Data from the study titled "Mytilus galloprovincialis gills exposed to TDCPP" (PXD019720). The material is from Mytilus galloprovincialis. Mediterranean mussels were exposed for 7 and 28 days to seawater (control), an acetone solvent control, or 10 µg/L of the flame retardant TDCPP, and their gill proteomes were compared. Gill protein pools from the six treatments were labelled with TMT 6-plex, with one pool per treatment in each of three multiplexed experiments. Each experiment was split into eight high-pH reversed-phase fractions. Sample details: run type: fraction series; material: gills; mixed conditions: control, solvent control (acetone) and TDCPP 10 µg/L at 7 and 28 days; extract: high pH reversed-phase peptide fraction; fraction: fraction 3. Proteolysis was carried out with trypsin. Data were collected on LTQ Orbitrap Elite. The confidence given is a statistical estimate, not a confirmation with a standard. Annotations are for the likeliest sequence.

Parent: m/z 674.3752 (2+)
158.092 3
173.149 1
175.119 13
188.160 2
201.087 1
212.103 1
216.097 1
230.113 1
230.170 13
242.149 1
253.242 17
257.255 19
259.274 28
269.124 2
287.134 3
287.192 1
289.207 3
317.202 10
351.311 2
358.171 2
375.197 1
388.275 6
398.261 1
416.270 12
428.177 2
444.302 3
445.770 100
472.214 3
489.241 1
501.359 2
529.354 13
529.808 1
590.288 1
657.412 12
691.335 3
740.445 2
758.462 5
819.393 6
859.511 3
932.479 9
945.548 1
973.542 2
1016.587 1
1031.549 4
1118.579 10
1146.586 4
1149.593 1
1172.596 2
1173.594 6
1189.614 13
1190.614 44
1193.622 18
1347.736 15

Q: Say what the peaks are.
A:
175.119 y1
375.197 y3
489.241 y4
590.288 y5
691.335 y6
819.393 y7
932.479 y8
1031.549 y9
317.202 b1
416.270 b2
529.354 b3
657.412 b4
758.462 b5
859.511 b6
973.542 b7
158.092 y1-NH3
287.134 y2-NH3
358.171 y3-NH3
472.214 y4-NH3
398.261 b2-H2O
740.445 b5-H2O
289.207 a1
388.275 a2
501.359 a3
1347.736 precursor
230.170 intact tag

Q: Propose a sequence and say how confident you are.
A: [TMT6plex]-SVIQTTNAER
ID confidence: 99%
Not ruled out: nothing close